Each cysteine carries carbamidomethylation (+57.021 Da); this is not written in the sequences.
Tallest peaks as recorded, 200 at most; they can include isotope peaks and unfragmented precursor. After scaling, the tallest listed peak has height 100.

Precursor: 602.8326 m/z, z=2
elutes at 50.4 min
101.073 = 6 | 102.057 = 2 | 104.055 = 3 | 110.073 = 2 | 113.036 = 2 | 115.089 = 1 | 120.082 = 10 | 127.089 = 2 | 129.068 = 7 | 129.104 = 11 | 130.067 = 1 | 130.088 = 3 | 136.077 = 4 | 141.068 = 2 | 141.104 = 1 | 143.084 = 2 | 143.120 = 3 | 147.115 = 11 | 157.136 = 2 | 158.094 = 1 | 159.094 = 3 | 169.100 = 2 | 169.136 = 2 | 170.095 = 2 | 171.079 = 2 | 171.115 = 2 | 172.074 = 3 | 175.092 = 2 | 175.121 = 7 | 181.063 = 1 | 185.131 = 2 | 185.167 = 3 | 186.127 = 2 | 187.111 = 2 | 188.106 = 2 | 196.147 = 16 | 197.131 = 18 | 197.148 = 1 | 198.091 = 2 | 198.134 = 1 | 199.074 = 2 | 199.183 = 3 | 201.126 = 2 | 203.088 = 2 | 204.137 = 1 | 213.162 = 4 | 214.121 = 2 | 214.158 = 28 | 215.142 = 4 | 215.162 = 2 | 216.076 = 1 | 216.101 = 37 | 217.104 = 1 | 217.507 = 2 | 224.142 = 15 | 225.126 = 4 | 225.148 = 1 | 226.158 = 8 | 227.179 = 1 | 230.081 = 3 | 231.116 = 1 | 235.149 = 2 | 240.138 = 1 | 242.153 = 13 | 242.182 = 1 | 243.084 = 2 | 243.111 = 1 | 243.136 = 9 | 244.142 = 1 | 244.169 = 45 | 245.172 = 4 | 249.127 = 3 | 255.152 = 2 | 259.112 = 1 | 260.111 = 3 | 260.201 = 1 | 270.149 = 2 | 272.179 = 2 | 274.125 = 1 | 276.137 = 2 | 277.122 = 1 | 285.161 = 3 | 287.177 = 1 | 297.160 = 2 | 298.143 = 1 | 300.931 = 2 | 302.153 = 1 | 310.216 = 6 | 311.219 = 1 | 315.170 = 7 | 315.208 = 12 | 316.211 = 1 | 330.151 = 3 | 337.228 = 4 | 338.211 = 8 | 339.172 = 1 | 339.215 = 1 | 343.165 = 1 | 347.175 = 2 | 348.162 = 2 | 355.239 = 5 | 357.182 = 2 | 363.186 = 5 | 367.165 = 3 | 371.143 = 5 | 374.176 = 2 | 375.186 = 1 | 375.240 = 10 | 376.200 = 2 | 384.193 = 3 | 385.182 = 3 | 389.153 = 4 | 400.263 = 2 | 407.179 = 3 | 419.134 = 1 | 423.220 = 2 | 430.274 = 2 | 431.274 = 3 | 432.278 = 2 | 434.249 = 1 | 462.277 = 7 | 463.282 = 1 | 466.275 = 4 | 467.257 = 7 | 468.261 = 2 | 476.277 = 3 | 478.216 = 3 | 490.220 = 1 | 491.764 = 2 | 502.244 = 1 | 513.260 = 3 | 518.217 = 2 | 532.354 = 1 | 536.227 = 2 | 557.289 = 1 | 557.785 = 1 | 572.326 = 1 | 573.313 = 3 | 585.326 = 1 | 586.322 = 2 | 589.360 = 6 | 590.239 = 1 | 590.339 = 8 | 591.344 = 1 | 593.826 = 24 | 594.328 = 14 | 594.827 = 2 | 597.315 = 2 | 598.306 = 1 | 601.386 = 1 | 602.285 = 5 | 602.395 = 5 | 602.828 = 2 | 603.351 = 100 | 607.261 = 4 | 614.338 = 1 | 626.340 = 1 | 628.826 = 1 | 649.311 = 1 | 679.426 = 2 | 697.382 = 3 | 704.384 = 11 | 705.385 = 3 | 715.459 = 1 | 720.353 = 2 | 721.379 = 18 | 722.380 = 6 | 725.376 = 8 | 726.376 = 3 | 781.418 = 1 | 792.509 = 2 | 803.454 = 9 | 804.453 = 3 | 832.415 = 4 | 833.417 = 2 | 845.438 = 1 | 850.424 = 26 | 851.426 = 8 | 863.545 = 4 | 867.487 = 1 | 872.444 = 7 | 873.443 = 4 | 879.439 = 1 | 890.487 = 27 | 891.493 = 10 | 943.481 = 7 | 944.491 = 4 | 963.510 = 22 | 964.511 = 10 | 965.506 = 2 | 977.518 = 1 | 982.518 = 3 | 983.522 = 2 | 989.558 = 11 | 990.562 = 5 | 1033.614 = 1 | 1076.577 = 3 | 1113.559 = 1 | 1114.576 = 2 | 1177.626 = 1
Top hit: QLIEMQFAPK, probability 99%
Mods: none; Calculated mass: 1203.6322 Da; Error: +15.3 ppm; Explained intensity: 47%; Backbone bonds with an ion: 8 of 9; Source protein: GTP diphosphokinase (RAK27_05020, A0AAW9JR63); Protein positions: 501-510; Protein's organism: Carnobacterium maltaromaticum; Precursor neutral mass: 1203.651 Da
Assigned peaks: 101.073 is a1, 102.057 is Imm-E, 104.055 is Imm-M, 120.082 is Imm-F, 129.104 is y1-18, 130.088 is y1-17, 141.104 is internal AP-28, 147.115 is y1, 169.100 is internal AP, 199.183 is internal LI-28, 214.158 is a2, 215.142 is internal IE-28, 215.162 is a2 M+1, 224.142 is b2-18, 225.126 is b2-17, 225.148 is b2-18 M+1, 226.158 is y2-18, 227.179 is internal LI, 242.153 is b2, 243.136 is internal IE, 244.142 is internal IE M+1, 244.169 is y2, 245.172 is y2 M+1, 260.111 is internal MQ, 276.137 is internal QF, 315.208 is y3, 316.211 is y3 M+1, 337.228 is b3-18, 338.211 is b3-17, 339.215 is b3-17 M+1, 347.175 is internal QFA, 355.239 is b3, 371.143 is internal EMQ-18, 389.153 is internal EMQ, 407.179 is internal MQF, 462.277 is y4, 463.282 is y4 M+1, 466.275 is b4-18, 467.257 is b4-17, 468.261 is b4-17 M+1, 478.216 is internal MQFA, 536.227 is internal EMQF, 573.313 is y5-17, 590.339 is y5, 591.344 is y5 M+1, 593.826 is p-18^2+, 594.328 is p-18^2+ M+1, 594.827 is p-18^2+ M+2, 597.315 is b5-18, 602.828 is p^2+, 721.379 is y6, 722.380 is y6 M+1, 725.376 is b6-18, 726.376 is b6-18 M+1, 832.415 is y7-18, 833.417 is y7-18 M+1, 850.424 is y7, 851.426 is y7 M+1, 872.444 is b7-18, 873.443 is b7-18 M+1, 943.481 is b8-18, 944.491 is b8-18 M+1, 963.510 is y8, 964.511 is y8 M+1, 965.506 is y8 M+2

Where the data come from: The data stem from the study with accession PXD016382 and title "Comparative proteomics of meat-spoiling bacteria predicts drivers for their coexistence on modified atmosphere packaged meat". Recorded for this sample: material: bacterial cells; medium: meat simulation medium; time: exponential growth phase. Proteolysis was carried out with trypsin. The peptide ions were fragmented by HCD; the mass spectrometer was Q Exactive HF-X.